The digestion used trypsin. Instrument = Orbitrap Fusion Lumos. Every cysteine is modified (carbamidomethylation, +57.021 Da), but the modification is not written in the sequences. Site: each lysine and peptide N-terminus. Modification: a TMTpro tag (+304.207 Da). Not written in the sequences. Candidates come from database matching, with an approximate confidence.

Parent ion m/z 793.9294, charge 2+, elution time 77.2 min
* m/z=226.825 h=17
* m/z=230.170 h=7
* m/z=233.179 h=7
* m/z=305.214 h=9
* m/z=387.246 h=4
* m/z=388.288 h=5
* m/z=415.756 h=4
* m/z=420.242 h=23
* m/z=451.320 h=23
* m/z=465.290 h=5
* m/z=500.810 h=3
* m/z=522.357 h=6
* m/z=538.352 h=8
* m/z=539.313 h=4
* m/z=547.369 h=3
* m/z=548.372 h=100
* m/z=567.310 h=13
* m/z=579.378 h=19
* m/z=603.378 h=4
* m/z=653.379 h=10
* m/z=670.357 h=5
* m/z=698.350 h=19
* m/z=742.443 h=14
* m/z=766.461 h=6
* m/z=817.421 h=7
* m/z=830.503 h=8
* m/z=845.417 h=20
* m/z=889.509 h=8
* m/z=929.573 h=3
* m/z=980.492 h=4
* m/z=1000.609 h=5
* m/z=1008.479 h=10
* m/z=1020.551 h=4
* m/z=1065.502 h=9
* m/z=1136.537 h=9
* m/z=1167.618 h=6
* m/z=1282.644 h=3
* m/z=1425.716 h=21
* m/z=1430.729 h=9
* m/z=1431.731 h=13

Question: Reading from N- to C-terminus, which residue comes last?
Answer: Lysine, i.e. K.

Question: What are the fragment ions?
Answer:
* 451.320 = y1 +K
* 522.357 = y2 +A
* 579.378 = y3 +G
* 742.443 = y4 +Y
* 889.509 = y5 +F
* 1020.551 = y6 +M
* 1167.618 = y7 +F
* 420.242 = b1 +D
* 567.310 = b2 +F
* 698.350 = b3 +M
* 845.417 = b4 +F
* 1008.479 = b5 +Y
* 1065.502 = b6 +G
* 1136.537 = b7 +A
* 539.313 = a2
* 670.357 = a3
* 817.421 = a4
* 980.492 = a5
* 305.214 = cleaved tag

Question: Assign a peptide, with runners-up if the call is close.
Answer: DFMFYGAK
Assignment confidence: 0.99

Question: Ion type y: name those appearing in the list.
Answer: y1, y2, y3, y4, y5, y6 and y7.

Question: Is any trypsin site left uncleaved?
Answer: Missed cleavages: none.

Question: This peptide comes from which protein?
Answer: Uncharacterized protein (Bd2932, Q6MJ51), residues 789 to 796.